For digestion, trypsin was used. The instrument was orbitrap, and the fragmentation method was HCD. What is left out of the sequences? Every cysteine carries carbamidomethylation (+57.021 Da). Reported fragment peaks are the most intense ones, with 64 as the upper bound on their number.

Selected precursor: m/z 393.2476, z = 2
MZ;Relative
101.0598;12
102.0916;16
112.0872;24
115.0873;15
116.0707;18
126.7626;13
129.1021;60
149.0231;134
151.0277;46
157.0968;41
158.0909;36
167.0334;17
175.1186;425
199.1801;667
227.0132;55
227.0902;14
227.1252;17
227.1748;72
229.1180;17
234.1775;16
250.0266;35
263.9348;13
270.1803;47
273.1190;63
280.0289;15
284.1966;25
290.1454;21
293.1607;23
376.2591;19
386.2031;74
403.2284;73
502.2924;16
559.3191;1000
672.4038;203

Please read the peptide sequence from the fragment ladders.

The precursor is at m/z 393.2476, its charge is 2+, and its neutral mass is 784.481 Da.

The y-ion series, read from the C-terminus, with a start of 19.018 (water plus a proton):
y1 175.1186: +156.1008 = R
y2 290.1454: +115.0268 = D
y3 403.2284: +113.0830 = L/I
y4 502.2924: +99.0640 = V
y5 559.3191: +57.0267 = G
y6 672.4038: +113.0847 = L/I
Remainder from the last y ion to MH+: 113.08 = L/I

b ions: N-terminus first, starting mass one proton (1.007):
b2 227.1748: +226.1675 = a gap consistent with L/I + L/I
b3 284.1966: +57.0218 = G

Record: peptide IIGVLDR, matched; mass 784.481 Da, calculated. These steps cannot tell L from I.

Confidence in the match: 99%
Fragment annotation:
* 175.1186 = y1
* 290.1454 = y2
* 403.2284 = y3
* 502.2924 = y4
* 559.3191 = y5
* 672.4038 = y6
* 227.1748 = b2
* 284.1966 = b3
* 158.0909 = y1-NH3
* 273.1190 = y2-NH3
* 386.2031 = y3-NH3
* 199.1801 = a2
* 129.1021 = internal GV-CO
* 157.0968 = internal GV
* 229.1180 = internal LD
* 270.1803 = internal IGV
* 112.0872 = R-NH3 immonium